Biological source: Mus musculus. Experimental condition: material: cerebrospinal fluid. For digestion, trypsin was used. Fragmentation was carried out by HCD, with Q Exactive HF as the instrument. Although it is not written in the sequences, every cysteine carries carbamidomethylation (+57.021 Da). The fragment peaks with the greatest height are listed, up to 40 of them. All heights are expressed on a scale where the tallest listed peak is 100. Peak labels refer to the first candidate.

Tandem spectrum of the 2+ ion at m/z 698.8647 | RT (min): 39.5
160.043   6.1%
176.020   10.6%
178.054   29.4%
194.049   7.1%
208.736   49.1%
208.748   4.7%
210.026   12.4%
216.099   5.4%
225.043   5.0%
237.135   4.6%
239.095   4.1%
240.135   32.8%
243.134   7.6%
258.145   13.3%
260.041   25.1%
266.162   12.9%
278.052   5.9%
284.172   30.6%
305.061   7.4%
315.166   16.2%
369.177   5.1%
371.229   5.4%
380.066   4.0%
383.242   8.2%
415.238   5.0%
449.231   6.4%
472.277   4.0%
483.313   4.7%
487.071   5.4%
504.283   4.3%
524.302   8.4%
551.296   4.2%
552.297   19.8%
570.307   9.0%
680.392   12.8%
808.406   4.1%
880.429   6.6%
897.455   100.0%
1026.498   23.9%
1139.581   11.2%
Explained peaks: 216.099: internal SAG, 240.135: b3-H2O, 258.145: b3, 371.229: b4, 449.231: y10(2+), 880.429: y10-NH3, 897.455: y10, 1026.498: y11, 1139.581: y12
Candidates:
- ASVLEPGRPASAGNA, probability 60%